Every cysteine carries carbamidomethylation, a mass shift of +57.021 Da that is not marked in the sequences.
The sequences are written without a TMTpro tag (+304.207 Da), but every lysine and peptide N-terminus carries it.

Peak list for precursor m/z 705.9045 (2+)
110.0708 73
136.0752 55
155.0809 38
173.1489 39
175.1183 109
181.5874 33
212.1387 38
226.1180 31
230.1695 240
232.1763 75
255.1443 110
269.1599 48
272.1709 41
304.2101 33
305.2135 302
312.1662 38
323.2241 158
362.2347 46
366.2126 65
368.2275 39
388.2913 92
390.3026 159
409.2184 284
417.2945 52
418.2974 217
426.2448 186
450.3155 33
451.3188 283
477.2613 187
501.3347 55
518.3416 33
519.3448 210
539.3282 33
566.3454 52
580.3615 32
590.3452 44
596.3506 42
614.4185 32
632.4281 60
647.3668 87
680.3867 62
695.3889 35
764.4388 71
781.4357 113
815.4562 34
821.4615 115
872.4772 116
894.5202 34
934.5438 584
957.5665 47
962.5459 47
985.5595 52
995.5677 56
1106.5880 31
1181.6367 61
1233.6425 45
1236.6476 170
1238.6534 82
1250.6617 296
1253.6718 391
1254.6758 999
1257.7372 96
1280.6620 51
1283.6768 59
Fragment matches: {"175.12": "y1", "272.17": "y2", "426.24": "y4", "539.33": "y5", "596.35": "y6", "764.44": "y8", "821.46": "y9", "934.54": "y10", "362.23": "b1", "477.26": "b2", "590.35": "b3", "647.37": "b4", "815.46": "b6", "872.48": "b7", "985.56": "b8", "255.14": "y2-NH3", "312.17": "y3-NH3", "409.22": "y4-NH3", "957.57": "a8", "226.12": "GPA internal", "305.21": "whole tag"}
Proposed peptide: GDIGPAGLPGPR - almost certain
Mods: only the fixed ones; Monoisotopic mass: 1409.7952 Da; Share of listed intensity explained: 34%; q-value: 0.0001; Protein's organism: Mus musculus; Observed mass: 1409.794 Da

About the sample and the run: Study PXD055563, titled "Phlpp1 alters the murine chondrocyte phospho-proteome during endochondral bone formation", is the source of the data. Material from Mus musculus was analysed. Sample conditions: material: chondrocytes; extract: total protein (unenriched); fraction: 12. The digestion used trypsin. Instrument used: Orbitrap Fusion Lumos.